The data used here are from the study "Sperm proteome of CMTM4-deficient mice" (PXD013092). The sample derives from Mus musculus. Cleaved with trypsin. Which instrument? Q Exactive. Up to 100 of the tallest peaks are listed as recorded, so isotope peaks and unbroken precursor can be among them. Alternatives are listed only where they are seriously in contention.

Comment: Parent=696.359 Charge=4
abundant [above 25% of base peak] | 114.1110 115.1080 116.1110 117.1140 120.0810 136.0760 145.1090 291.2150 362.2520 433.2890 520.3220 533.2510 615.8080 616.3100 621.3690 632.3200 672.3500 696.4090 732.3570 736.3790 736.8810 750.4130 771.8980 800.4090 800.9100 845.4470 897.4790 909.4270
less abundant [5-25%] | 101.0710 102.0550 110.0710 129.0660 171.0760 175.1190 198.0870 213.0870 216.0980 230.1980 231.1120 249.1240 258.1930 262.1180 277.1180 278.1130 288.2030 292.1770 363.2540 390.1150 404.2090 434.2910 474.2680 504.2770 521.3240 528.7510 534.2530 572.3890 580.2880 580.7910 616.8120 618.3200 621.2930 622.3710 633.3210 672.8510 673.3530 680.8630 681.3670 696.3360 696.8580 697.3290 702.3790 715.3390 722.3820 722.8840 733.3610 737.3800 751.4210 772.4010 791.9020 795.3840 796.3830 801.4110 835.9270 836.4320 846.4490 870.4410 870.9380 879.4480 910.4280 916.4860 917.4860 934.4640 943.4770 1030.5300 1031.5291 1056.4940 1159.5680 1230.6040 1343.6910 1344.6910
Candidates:
1. [+144.1021]-LSELDDRADALQAGASQFETSAAK[+144.1021] - 99%
Modified residues: an iTRAQ 4-plex tag on the N-terminus and an iTRAQ 4-plex tag on K24
Chemical formula: C112[13C]6H192N32[15N]2O43
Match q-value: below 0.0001
Ions assigned:
  291.2150 y1
  362.2520 y2
  433.2890 y3
  520.3220 y4
  621.3690 y5
  750.4130 y6
  897.4790 y7
  258.1930 b1
  474.2680 b3
  702.3790 b5
  1159.5680 b9
  580.2880 b9++
  1230.6040 b10
  615.8080 b10++
  1343.6910 b11
  672.3500 b11++
  736.3790 b12++
  771.8980 b13++
  800.4090 b14++
  835.9270 b15++
  879.4480 b16++
  943.4770 b17++
  791.9020 b14-NH3++
  870.4410 b16-H2O++
  934.4640 b17-H2O++
  230.1980 a1
  129.0660 int AG
  198.0870 int SQ-H2O
  216.0980 int SQ
  249.1240 int FE-CO
  277.1180 int FE
  101.0710 imm. Q
  102.0550 imm. E
  120.0810 imm. F
  145.1090 whole tag
  114.1110 reporter ion
  115.1080 reporter ion
  116.1110 reporter ion
  117.1140 reporter ion
  363.2540 y2 iso1
  434.2910 y3 iso1
  521.3240 y4 iso1
  580.7910 b9++ iso1
  616.3100 b10++ iso1
  616.8120 b10++ iso2
  622.3710 y5 iso1
  672.8510 b11++ iso1
  673.3530 b11++ iso2
  736.8810 b12++ iso1
  737.3800 b12++ iso2
  751.4210 y6 iso1
  772.4010 b13++ iso1
  800.9100 b14++ iso1
  801.4110 b14++ iso2
  836.4320 b15++ iso1
  870.9380 b16-H2O++ iso1
  1344.6910 b11 iso1